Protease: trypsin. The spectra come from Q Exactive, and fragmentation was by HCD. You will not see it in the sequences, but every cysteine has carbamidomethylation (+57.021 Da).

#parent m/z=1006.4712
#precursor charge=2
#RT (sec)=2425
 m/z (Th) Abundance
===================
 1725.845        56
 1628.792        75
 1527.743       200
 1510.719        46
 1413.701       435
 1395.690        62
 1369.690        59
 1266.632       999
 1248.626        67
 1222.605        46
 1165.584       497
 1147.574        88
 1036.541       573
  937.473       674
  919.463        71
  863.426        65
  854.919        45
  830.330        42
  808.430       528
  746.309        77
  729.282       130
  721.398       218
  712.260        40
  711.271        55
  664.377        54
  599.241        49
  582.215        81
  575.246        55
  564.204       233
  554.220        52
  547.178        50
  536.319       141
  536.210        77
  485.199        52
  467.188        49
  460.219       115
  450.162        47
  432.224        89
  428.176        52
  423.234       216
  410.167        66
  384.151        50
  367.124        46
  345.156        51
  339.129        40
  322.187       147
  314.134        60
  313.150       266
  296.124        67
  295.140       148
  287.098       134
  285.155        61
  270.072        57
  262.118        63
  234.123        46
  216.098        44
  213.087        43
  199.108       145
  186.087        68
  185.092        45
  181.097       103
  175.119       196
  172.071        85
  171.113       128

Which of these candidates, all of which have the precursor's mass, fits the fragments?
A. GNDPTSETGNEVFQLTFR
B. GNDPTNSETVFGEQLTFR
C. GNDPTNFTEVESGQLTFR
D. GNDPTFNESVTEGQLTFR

It is C, GNDPTNFTEVESGQLTFR. Per candidate, the matched b and y ions number 13 for A, 15 for B, 22 for C and 16 for D.

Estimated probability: 0.99
Fragment annotation:
mz,ion
175.119,y1
322.187,y2
423.234,y3
536.319,y4
664.377,y5
721.398,y6
808.430,y7
937.473,y8
1036.541,y9
1165.584,y10
1266.632,y11
1413.701,y12
1527.743,y13
1628.792,y14
1725.845,y15
863.426,y15++
172.071,b2
287.098,b3
384.151,b4
485.199,b5
599.241,b6
746.309,b7
919.463,y8-H2O
1147.574,y10-H2O
1248.626,y11-H2O
1395.690,y12-H2O
1510.719,y13-NH3
854.919,y15-NH3++
270.072,b3-NH3
367.124,b4-NH3
467.188,b5-H2O
582.215,b6-NH3
729.282,b7-NH3
830.330,b8-NH3
171.113,int(PT-CO)
181.097,int(PT-H2O)
185.092,int(DP-CO)
186.087,int(GQ)
199.108,int(PT)
213.087,int(DP)
216.098,int(TN)
234.123,int(NF-CO)
262.118,int(NF)
295.140,int(PTN-H2O)
296.124,int(DPT-H2O)
313.150,int(PTN)
314.134,int(DPT)
428.176,int(NDPT)
460.219,int(PTNF)